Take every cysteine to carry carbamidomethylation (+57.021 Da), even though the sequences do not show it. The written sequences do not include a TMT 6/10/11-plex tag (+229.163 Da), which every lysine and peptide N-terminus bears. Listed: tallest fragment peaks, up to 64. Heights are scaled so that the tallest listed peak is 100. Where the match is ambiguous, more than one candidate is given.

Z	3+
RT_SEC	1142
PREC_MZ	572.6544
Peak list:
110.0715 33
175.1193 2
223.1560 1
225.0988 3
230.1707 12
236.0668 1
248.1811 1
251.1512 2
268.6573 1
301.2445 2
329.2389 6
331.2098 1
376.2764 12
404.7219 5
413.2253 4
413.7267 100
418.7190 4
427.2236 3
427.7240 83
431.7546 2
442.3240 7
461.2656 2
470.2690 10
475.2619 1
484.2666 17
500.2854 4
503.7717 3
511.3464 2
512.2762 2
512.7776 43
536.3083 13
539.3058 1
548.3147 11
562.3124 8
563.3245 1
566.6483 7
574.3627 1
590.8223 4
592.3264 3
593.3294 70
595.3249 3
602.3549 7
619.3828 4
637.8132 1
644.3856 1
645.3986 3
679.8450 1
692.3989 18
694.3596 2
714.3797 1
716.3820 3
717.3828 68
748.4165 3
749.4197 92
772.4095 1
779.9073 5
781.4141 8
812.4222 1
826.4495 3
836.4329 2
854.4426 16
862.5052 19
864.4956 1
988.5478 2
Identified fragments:
y1 +K: 376.2764
y2 +C: 536.3083
y2^2: 268.6573
y3 +G: 593.3294
y4 +V: 692.3989
y5 +G: 749.4197
y6 +L: 862.5052
y6^2: 431.7546
y7^2 +H: 500.2854
y9^2 +CD: 637.8132
y10^2 +I: 694.3596
b1 +V: 329.2389
b2 +I: 442.3240
b3 +C: 602.3549
b4 +D: 717.3828
b5 +H: 854.4426
b5^2: 427.7240
b6^2 +L: 484.2666
b7^2 +G: 512.7776
b8^2 +V: 562.3124
b9^2 +G: 590.8223
b5-18: 836.4329
b5-18^2: 418.7190
b6-18^2: 475.2619
b7-18^2: 503.7717
a1: 301.2445
a3: 574.3627
a5: 826.4495
parent-18^3: 566.6483
internal HL-28: 223.1560
internal HL: 251.1512
immonium H: 110.0715
tag ion: 230.1707
Best match: VICDHLGVGCK
Assignment confidence: fairly confident
Chemical formula: C68[13C]8H128N18[15N]2O20S2
Theoretical neutral mass: 1714.9264 Da
Precursor error: +8.7 ppm
Intensity explained: 75%
Cleavages seen: 10 of 10
From protein: UDP-arabinopyranose mutase (EZY11, A2PZC2)
Protein positions: 242-252
Taxon: Chlamydomonas reinhardtii
Observed mass: 1714.941 Da
Order not fixed by the main ion series: none

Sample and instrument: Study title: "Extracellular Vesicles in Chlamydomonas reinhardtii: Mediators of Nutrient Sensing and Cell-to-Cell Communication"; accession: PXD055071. Sample source (organism): Chlamydomonas reinhardtii. Recorded for this sample: material: extracellular vesicles from culture medium. Peptides were generated by digestion with trypsin. Measured on Orbitrap Fusion (HCD).